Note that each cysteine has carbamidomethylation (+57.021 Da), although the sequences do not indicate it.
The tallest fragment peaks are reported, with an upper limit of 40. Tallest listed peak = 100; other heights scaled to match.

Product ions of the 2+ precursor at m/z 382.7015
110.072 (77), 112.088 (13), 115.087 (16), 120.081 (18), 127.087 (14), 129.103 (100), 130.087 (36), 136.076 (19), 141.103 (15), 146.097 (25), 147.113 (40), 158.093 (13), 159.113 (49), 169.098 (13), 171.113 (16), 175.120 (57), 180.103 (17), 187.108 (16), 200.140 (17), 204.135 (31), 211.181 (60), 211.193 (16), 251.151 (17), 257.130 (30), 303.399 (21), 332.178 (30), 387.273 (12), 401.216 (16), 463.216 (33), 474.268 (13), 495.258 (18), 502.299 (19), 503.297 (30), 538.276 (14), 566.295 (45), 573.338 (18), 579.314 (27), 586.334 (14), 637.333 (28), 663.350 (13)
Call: TPAFNSK, almost certain, 99%
Calculated monoisotopic mass: 763.3865 Da
Precursor mass error: +2.6 ppm
Explained intensity: 29%
Backbone bonds with an ion: 4 of 6
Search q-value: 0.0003
Protein: Staphylococcal nuclease domain-containing protein 1 (Tudor-SN, Q9W0S7)
Species: Drosophila melanogaster
Residues the ladder does not order: F4-S6
Labelled peaks:
y1-H2O: 129.103
y5: 566.295
y1: 147.113
y1-NH3: 130.087
y6^2: 332.178
F immonium: 120.081
y4: 495.258
a2: 171.113
y6: 663.350

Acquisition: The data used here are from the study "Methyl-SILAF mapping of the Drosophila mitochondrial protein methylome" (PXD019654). The sample originates from Drosophila melanogaster. Enzymatic digestion was performed using trypsin. Fragmentation: HCD.